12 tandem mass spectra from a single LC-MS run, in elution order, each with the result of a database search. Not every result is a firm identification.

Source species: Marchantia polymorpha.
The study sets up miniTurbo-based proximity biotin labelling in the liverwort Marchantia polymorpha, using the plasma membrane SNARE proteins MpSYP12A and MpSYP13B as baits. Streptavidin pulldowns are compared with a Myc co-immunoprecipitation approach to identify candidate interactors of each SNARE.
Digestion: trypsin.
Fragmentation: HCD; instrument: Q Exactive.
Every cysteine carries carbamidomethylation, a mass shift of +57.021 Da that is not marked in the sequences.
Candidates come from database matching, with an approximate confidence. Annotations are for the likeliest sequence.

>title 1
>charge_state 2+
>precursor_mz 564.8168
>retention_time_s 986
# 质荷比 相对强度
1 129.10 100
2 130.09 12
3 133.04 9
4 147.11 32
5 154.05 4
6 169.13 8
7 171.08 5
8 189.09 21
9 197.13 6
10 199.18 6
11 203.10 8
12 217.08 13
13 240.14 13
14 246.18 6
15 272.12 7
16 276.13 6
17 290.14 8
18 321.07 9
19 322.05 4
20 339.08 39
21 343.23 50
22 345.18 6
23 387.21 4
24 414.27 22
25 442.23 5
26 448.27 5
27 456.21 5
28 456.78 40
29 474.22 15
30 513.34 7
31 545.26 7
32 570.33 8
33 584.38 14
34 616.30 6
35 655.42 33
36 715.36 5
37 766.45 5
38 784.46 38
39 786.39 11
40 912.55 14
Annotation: 129.10 -> y1-H2O, 343.23 -> y3, 456.78 -> y9++, 784.46 -> y8, 655.42 -> y7, 147.11 -> y1, 414.27 -> y4, 189.09 -> a2, 474.22 -> b4, 912.55 -> y9, 584.38 -> y6, 217.08 -> b2, 130.09 -> y1-NH3, 786.39 -> b8, 169.13 -> internal-PV-CO, 545.26 -> b5, 513.34 -> y5, 272.12 -> internal-EAA, 616.30 -> b6, 246.18 -> y2, 197.13 -> internal-PV, 345.18 -> b3, 715.36 -> b7, 456.21 -> b4-H2O, 448.27 -> y9-NH3++, 766.45 -> y8-H2O, 442.23 -> b9++
Leading candidate: SEKEAAVAPVK, almost certain
Organism: Marchantia polymorpha
Stretches of unproven order: S1-E2

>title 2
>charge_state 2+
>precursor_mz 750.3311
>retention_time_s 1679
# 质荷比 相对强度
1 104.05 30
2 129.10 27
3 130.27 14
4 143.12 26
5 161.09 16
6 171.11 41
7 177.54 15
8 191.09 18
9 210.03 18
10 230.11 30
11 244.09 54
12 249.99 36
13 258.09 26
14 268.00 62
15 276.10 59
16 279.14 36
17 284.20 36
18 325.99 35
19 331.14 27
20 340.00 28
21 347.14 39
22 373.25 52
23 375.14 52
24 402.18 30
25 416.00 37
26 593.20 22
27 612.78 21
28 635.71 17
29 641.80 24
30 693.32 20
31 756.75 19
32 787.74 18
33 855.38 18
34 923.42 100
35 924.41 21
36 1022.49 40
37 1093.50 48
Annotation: 923.42 -> y7, 276.10 -> b3, 1093.50 -> y9, 1022.49 -> y8, 347.14 -> internal-SGMA, 104.05 -> immonium M, 129.10 -> y1-H2O, 258.09 -> b3-H2O, 612.78 -> y10++, 693.32 -> y5, 191.09 -> a2
Leading candidate: MSGMAVTEECKEK, highly likely
Stretches of unproven order: M1-G3, T7-E8, E9-K13

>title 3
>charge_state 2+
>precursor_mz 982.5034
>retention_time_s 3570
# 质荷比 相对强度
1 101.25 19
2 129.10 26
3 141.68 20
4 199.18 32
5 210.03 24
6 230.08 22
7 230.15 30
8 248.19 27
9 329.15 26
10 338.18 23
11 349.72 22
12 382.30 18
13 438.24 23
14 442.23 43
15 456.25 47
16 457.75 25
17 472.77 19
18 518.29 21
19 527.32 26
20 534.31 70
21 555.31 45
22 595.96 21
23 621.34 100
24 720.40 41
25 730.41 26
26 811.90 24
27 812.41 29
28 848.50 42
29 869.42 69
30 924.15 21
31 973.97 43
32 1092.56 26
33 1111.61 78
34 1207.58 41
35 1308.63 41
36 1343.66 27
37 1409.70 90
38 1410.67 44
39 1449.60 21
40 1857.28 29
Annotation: 621.34 -> y5, 1409.70 -> y12, 534.31 -> y4, 869.42 -> y15++, 456.25 -> b4, 555.31 -> b5, 973.97 -> parent-NH3++, 848.50 -> y7, 720.40 -> y6, 1207.58 -> y10, 1308.63 -> y11, 199.18 -> a2, 812.41 -> y14++ 13C, 1343.66 -> b12, 527.32 -> a5, 1092.56 -> y9, 811.90 -> y14++, 338.18 -> y2, 438.24 -> b4-H2O, 230.08 -> internal-DN
Leading candidate: LIDNVTTDEDKVSPVYR, almost certain
Organism: Marchantia polymorpha
Stretches of unproven order: E9-D10, P14-V15, Y16-R17

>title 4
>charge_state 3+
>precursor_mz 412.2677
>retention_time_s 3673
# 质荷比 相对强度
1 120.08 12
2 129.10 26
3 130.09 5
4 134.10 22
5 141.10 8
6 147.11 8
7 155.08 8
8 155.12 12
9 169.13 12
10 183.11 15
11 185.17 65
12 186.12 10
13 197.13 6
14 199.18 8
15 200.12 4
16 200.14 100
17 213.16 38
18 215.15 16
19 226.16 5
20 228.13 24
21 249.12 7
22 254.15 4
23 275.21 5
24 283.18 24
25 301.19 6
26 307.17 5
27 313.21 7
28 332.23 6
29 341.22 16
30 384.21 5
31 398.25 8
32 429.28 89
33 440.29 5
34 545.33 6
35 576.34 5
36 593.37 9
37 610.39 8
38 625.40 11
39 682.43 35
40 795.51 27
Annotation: 200.14 -> a2, 429.28 -> y4, 185.17 -> internal-LV-CO, 213.16 -> internal-LV, 682.43 -> y7, 795.51 -> y8, 129.10 -> y1-H2O, 228.13 -> b2, 283.18 -> internal-PGK, 341.22 -> b3, 215.15 -> y4++, 169.13 -> internal-PV-CO, 625.40 -> y6, 186.12 -> internal-GK, 593.37 -> b6-NH3, 155.08 -> internal-GP, 147.11 -> y1, 610.39 -> b6, 398.25 -> y8++, 313.21 -> y6++, 197.13 -> internal-PV, 332.23 -> y3, 275.21 -> y2, 440.29 -> b4, 130.09 -> y1-NH3, 254.15 -> internal-GPV
Leading candidate: NILVIGPVPGKK, almost certain
Organism: Marchantia polymorpha
Stretches of unproven order: N1-I2, P7-V8

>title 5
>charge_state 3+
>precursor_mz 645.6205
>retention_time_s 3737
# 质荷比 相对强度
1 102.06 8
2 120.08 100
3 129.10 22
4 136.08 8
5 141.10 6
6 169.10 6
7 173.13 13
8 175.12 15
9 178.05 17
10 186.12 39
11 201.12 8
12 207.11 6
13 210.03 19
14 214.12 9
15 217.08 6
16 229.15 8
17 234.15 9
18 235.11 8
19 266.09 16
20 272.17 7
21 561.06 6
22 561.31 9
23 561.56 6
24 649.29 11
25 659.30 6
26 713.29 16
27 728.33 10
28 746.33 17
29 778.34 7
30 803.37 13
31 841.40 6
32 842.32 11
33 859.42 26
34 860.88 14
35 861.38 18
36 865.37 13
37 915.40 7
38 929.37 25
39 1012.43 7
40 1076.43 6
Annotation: 120.08 -> immonium F, 859.42 -> b8, 929.37 -> y7, 746.33 -> b7, 713.29 -> y5, 175.12 -> y1, 865.37 -> y7-CH4SO, 173.13 -> internal-SL-CO, 649.29 -> y5-CH4SO, 842.32 -> y6, 728.33 -> b7-H2O, 102.06 -> immonium E, 235.11 -> internal-FS, 201.12 -> internal-SL, 778.34 -> y6-CH4SO, 1012.43 -> y8-CH4SO, 841.40 -> b8-H2O, 659.30 -> b6, 217.08 -> internal-SE, 1076.43 -> y8, 207.11 -> internal-FS-CO
Leading candidate: KQEADSSLFSEDEM(+15.99)FR, highly likely
Stretches of unproven order: K1-S6, D12-F15

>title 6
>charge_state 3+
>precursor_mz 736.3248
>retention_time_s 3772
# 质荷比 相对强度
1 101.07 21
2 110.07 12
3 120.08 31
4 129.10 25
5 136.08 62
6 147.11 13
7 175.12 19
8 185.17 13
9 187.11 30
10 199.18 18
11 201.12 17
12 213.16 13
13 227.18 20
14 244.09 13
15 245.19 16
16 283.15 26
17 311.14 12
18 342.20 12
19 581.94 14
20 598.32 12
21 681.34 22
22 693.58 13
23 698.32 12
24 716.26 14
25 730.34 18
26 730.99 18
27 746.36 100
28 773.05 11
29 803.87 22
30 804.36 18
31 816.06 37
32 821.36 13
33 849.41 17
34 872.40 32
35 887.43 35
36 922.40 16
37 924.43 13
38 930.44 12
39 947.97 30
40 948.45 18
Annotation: 746.36 -> y6, 872.40 -> y14++, 120.08 -> immonium F, 803.87 -> y13++, 175.12 -> y1, 716.26 -> b6, 110.07 -> immonium H
Leading candidate: DSNFHDPERESFEAELER, highly likely
Stretches of unproven order: D1-F4, P7-F12, E13-E17

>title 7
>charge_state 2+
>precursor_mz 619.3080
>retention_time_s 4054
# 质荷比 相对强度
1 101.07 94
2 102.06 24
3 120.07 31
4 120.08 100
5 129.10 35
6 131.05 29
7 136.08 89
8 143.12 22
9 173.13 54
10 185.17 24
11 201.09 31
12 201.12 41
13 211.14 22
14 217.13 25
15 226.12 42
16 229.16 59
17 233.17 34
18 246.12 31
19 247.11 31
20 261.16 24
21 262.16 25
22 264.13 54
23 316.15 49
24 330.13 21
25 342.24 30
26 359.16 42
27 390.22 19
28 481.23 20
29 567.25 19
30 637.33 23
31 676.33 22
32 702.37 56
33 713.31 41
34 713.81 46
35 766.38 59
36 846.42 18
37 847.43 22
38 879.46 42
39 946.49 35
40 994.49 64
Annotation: 120.08 -> immonium F, 101.07 -> a1, 136.08 -> immonium Y, 702.37 -> y6, 264.13 -> a2, 129.10 -> y1-H2O, 946.49 -> y8, 102.06 -> immonium E
Leading candidate: QYPFPEIESK, about even

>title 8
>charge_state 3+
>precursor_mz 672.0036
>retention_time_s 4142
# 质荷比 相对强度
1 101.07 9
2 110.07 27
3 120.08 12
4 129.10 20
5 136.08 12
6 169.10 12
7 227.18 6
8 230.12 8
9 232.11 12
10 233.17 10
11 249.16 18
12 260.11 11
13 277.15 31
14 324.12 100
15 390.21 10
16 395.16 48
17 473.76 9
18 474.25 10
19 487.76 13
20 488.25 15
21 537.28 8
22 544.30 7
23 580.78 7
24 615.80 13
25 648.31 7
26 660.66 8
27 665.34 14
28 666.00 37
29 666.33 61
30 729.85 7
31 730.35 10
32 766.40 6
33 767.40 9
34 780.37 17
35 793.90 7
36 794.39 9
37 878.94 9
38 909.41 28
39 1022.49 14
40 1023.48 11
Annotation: 666.33 -> parent-NH3+++, 666.00 -> parent-H2O+++, 909.41 -> y8, 110.07 -> immonium H, 780.37 -> y7, 488.25 -> b9-NH3++, 1022.49 -> y9, 665.34 -> y6, 615.80 -> y11++, 487.76 -> b9-H2O++, 120.08 -> immonium F, 390.21 -> y4, 730.35 -> b13-H2O++, 794.39 -> y14++ 13C, 101.07 -> a1, 767.40 -> b7-NH3, 878.94 -> y16++, 537.28 -> y5, 230.12 -> a2, 729.85 -> y13++, 793.90 -> y14++, 648.31 -> y6-NH3, 544.30 -> b10-H2O++, 766.40 -> b7-H2O
Leading candidate: QEGLKLDAHLEDQFASGR, almost certain
Organism: Marchantia polymorpha
Stretches of unproven order: Q1-E2, G3-L4, L6-D7, A8-H9, A15-R18

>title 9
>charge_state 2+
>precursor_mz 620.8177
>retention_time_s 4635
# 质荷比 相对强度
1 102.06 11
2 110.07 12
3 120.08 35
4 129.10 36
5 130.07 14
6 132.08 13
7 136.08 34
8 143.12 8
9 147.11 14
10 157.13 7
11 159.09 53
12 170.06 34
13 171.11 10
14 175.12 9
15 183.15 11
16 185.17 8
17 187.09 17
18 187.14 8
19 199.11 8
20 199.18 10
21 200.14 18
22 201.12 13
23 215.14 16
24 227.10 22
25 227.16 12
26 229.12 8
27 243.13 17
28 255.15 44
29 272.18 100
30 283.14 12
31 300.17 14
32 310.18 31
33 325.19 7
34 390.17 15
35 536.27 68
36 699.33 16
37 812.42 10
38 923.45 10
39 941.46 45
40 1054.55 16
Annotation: 272.18 -> a2, 536.27 -> y4, 159.09 -> immonium W, 941.46 -> y7, 129.10 -> y1-H2O, 136.08 -> immonium Y, 310.18 -> y2, 227.10 -> internal-PE, 243.13 -> internal-IE, 1054.55 -> y8, 215.14 -> internal-IE-CO, 699.33 -> y5, 390.17 -> internal-YPE, 147.11 -> y1, 300.17 -> b2, 102.06 -> immonium E, 923.45 -> y7-H2O, 812.42 -> y6, 199.11 -> internal-PE-CO
Leading candidate: WIELYPEYK, almost certain
Stretches of unproven order: P6-E7

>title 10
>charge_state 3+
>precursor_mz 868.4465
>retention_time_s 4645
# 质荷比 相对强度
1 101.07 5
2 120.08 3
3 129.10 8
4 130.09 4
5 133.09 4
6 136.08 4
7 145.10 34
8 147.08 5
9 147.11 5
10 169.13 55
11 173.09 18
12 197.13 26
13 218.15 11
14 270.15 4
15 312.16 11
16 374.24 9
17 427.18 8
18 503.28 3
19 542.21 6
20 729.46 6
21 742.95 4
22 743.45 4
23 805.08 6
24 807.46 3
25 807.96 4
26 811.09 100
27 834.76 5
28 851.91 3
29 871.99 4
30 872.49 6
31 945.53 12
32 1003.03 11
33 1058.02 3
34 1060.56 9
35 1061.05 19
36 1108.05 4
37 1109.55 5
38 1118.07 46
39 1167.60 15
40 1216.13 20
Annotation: 811.09 -> y22+++, 169.13 -> internal-PV-CO, 1118.07 -> y20++, 145.10 -> a2, 197.13 -> internal-PV, 1216.13 -> y22++, 1061.05 -> y19++ 13C, 173.09 -> b2, 1167.60 -> y21++, 945.53 -> y17++, 1003.03 -> y18++, 218.15 -> y2, 312.16 -> internal-PVD, 374.24 -> y4, 1060.56 -> y19++, 129.10 -> y1-H2O, 427.18 -> internal-PVDD, 729.46 -> y7, 872.49 -> y16++ 13C, 542.21 -> internal-PVDDD, 147.11 -> y1, 1109.55 -> y20-NH3++, 834.76 -> y23+++, 270.15 -> b3, 871.99 -> y16++, 743.45 -> y14++ 13C, 742.95 -> y14++, 807.96 -> y15++ 13C, 130.09 -> y1-NH3, 807.46 -> y15++, 120.08 -> immonium F, 503.28 -> y5
Leading candidate: TAPVDDDFEETGVRKVDILEGVAK, almost certain
Stretches of unproven order: T11-D17, G21-V22

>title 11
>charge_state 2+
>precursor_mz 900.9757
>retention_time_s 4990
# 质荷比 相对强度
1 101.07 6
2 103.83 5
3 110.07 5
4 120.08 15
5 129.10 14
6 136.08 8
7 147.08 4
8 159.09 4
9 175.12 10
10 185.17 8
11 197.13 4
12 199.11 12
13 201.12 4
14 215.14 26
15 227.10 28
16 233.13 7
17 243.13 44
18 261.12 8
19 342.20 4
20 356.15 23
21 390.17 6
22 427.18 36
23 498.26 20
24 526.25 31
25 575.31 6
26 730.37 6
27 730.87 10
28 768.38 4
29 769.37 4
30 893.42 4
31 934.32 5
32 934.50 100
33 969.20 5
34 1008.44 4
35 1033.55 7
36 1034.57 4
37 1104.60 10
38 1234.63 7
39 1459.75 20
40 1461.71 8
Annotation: 934.50 -> y8, 243.13 -> b2, 427.18 -> internal-PEEA, 526.25 -> internal-PEEAV, 227.10 -> internal-PE, 215.14 -> a2, 356.15 -> internal-PEE, 1459.75 -> y13, 199.11 -> internal-PE-CO, 175.12 -> y1, 730.87 -> y13++ 13C, 1104.60 -> y10, 136.08 -> immonium Y, 261.12 -> internal-PY, 233.13 -> internal-PY-CO, 1033.55 -> y9, 575.31 -> y5, 730.37 -> y13++, 197.13 -> internal-VP, 342.20 -> b3, 768.38 -> b7
Leading candidate: ELVPEEAVPYVGETLR, highly likely
Organism: Marchantia polymorpha
Stretches of unproven order: E1-L2, P4-E6, P9-V11, G12-L15

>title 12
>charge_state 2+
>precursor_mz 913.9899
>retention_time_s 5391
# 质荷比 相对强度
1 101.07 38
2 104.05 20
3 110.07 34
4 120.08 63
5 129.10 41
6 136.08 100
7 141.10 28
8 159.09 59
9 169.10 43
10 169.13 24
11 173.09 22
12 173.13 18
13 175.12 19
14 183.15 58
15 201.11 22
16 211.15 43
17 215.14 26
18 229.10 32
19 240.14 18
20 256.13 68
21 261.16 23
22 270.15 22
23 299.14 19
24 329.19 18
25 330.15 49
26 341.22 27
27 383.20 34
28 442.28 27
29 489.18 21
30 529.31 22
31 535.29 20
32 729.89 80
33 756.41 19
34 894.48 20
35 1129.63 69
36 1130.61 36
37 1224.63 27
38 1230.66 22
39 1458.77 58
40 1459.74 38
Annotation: 729.89 -> y14++, 1129.63 -> y11, 256.13 -> b3, 1458.77 -> y14, 330.15 -> internal-PMT, 104.05 -> immonium M, 175.12 -> y1
Leading candidate: SAPLPMTPLESLASSAVR, highly likely
Stretches of unproven order: S1-P3, P5-T7, P8-V17